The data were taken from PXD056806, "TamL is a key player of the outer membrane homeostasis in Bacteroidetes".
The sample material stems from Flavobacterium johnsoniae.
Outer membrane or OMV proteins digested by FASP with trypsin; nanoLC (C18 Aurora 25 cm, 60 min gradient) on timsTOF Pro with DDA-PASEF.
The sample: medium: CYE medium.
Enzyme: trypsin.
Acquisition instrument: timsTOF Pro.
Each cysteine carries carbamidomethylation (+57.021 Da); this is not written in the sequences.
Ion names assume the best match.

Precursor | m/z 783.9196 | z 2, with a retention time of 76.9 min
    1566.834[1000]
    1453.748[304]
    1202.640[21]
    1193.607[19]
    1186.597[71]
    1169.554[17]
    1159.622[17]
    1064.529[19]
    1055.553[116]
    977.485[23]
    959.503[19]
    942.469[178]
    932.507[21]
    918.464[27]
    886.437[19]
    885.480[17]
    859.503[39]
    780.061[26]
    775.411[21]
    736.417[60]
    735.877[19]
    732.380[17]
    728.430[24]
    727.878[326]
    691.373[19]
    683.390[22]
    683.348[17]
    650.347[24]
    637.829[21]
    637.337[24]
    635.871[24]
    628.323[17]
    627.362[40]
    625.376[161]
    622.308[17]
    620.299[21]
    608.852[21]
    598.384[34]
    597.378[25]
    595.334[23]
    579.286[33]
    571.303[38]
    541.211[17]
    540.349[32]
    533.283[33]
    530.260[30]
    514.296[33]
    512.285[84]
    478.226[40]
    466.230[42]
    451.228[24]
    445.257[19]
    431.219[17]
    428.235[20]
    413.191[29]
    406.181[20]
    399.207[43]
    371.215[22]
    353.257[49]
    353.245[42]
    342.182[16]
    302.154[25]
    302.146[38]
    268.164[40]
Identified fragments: b3 at 268.164; GLM internal at 302.154; PGLM internal at 399.207; y4-NH3 at 478.226; b5 at 512.285; a6 at 597.378; b6 at 625.376; y11²⁺ at 650.347; precursor-NH3²⁺ at 775.411; y8 at 942.469; b9 at 959.503; y9 at 1055.553; y10-NH3 at 1169.554; y10 at 1186.597; y13 at 1453.748; precursor at 1566.834
Putative IDs:
1. LPGLMIGYNLNSFK, probable, 90%
Chemical formula: C73H115N17O19S; Mass error: -1.9 ppm; Matched intensity: 58%; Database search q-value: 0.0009; Protein's organism: Flavobacterium johnsoniae; Measured neutral mass: 1565.825 Da; Stretches of unproven order: P2-G3, G7-N9, L10-K14